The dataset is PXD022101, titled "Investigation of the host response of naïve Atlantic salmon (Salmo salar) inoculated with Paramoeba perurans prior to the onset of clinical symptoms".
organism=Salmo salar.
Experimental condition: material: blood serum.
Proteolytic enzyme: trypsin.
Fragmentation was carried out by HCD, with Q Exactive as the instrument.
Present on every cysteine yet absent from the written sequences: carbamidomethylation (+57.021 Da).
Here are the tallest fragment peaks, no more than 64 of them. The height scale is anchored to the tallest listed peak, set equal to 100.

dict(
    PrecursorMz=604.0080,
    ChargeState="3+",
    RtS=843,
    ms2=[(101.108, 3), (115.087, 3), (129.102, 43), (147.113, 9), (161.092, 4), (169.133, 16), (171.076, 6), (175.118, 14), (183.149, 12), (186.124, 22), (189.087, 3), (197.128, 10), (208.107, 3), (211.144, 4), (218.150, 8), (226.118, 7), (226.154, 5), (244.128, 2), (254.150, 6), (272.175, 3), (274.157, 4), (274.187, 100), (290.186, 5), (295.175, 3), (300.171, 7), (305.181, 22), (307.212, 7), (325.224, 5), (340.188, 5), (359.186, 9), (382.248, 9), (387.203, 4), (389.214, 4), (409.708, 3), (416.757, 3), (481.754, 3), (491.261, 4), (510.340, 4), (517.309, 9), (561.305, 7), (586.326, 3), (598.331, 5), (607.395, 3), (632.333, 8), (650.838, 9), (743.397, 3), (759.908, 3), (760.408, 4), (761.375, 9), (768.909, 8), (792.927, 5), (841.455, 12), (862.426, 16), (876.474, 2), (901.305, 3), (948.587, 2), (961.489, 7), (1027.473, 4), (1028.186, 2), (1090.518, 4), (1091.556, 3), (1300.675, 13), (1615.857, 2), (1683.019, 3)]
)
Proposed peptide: KPVGKPIEVTEDKDVR
Probability: 0.99
Runners-up: none found
Modified residues: none; Chemical formula: C79H136N22O26; Theoretical neutral mass: 1808.9996 Da; Explained intensity: 68%; Cleavages seen: 15 of 15; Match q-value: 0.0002; Source protein: Complement C5 isoform X1 (c5, A0A1S3PRG9); Residues: 1348-1363; Taxon: Salmo salar; Order not shown by the fragments: none
Ion assignments: a1 = 101.108, int PV-CO = 169.133, y1 = 175.118, int PI-CO = 183.149, int GK = 186.124, int PV = 197.128, int PI = 211.144, b2 = 226.154, int DK = 244.128, int PVG = 254.150, y2 = 274.187, b3-H2O = 307.212, b3 = 325.224, int PIE = 340.188, b4 = 382.248, y3 = 389.214, b8-NH3++ = 416.757, b5 = 510.340, y4 = 517.309, y15+++ = 561.305, prec-NH3+++ = 598.331, b6 = 607.395, y5 = 632.333, y11++ = 650.838, y13++ = 743.397, b14-H2O++ = 759.908, b14-NH3++ = 760.408, y6 = 761.375, b14++ = 768.909, y14++ = 792.927, y15++ = 841.455, y7 = 862.426, b9 = 948.587, y8 = 961.489, y9 = 1090.518, y11 = 1300.675